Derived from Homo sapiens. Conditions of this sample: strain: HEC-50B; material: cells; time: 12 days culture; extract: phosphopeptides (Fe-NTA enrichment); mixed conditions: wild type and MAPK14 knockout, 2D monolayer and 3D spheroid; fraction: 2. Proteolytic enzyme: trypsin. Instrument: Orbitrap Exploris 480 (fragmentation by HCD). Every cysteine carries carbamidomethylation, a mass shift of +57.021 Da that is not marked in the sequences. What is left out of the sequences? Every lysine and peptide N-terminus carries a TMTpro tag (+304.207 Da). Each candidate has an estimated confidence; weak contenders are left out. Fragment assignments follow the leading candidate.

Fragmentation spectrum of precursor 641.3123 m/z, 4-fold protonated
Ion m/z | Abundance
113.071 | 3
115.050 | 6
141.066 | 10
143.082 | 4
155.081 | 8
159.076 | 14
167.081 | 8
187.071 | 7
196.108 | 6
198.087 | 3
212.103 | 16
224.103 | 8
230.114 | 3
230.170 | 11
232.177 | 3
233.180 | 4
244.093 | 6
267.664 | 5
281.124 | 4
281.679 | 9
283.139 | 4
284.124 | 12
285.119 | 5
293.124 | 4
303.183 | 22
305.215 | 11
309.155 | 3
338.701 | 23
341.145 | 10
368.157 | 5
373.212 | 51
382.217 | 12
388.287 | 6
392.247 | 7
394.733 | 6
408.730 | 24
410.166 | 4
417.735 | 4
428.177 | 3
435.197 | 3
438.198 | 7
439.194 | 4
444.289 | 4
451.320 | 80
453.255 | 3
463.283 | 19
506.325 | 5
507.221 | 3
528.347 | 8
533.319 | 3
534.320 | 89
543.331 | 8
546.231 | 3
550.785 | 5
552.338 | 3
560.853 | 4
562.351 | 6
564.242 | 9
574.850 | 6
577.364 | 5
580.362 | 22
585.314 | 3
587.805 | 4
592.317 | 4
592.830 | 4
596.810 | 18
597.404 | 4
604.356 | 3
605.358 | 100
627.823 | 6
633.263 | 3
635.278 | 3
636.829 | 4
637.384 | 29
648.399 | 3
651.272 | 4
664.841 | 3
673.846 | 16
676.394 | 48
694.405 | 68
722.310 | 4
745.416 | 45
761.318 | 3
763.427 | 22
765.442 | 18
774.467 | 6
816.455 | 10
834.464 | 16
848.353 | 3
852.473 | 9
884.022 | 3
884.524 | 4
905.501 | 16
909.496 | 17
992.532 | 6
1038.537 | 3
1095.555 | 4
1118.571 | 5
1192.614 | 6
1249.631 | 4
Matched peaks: 451.320: y1; 580.362: y2; 637.384: y3; 694.405: y4; 765.442: y5; 852.473: y6; 909.496: y7; 1038.537: y8; 1095.555: y9; 1192.614: y10; 596.810: y10++; 1249.631: y11; 673.846: y12++; 392.247: b1; 463.283: b2; 534.320: b3; 605.358: b4; 676.394: b5; 763.427: b6; 834.464: b7; 905.501: b8; 992.532: b9; 562.351: y2-H2O; 281.679: y2-H2O++; 338.701: y4-H2O++; 417.735: y6-H2O++; 587.805: y10-H2O++; 664.841: y12-H2O++; 745.416: b6-H2O; 816.455: b7-H2O; 1118.571: b11-H3PO4; 506.325: a3; 577.364: a4; 648.399: a5; 115.050: int(GG); 141.066: int(AS-H2O); 143.082: int(AA); 155.081: int(PG); 159.076: int(AS); 187.071: int(GE); 212.103: int(GPG); 230.114: int(AAS); 244.093: int(GEG); 284.124: int(PGE); 309.155: int(PGPG); 341.145: int(GPGE); 428.177: int(PGEGS); 438.198: int(PGPGE); 305.215: whole tag
Peptide call: SAAAASAASGS[Phospho]PGPGEGSAGGEK
Assignment confidence: 98%
Monoisotopic mass: 2561.2256 Da
Precursor mass error: -2.1 ppm
Explained intensity: 73%
Bond coverage: 21 of 22
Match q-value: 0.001
Protein match: Transcription intermediary factor 1-beta (TRIM28, Q13263)
Position in protein: 9-31
Specificity: one end was not made by the enzyme
Residues whose order the peaks leave open: G10-S11